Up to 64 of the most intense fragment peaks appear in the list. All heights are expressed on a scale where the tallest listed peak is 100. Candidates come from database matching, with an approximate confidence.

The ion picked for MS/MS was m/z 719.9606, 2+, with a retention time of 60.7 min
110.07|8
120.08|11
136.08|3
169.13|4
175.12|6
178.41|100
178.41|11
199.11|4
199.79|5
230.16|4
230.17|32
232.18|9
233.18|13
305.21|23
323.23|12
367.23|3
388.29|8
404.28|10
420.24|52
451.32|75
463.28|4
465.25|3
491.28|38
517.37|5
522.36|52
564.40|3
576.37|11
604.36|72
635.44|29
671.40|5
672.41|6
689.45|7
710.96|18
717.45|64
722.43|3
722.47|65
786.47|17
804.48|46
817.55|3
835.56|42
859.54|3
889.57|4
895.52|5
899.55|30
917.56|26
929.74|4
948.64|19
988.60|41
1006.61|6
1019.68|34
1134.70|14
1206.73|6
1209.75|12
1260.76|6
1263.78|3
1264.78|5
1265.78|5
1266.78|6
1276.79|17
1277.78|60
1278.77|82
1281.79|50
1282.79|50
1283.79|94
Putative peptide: (+304.21)-DAILSAIK(+304.21) (prob. 60%) / (+304.21)-DAISLAIK(+304.21) (prob. 15%)
These differ by one swap of neighbours.
Measured neutral mass: 1437.907 Da
Fragment matches, assuming the first:
451.32,y1
564.40,y2
635.44,y3
722.47,y4
835.56,y5
948.64,y6
1019.68,y7
420.24,b1
491.28,b2
604.36,b3
717.45,b4
804.48,b5
988.60,b7
817.55,y5-H2O
786.47,b5-H2O
463.28,a2
576.37,a3
689.45,a4
710.96,parent-H2O 2+
305.21,tag ion

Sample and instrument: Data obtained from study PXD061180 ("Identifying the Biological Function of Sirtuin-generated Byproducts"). Source organism: Homo sapiens. Experimental condition: strain: HCT116; material: cell lysate; extract: soluble fraction after 48-58 °C heat gradient; multiplexed treatments: water control, O-acetyl-ADP-ribose, ADP-ribose, nicotinamide, NAD, AMP (1 mM each). The protease used was trypsin. Recorded with HCD fragmentation (instrument: Orbitrap Fusion Lumos).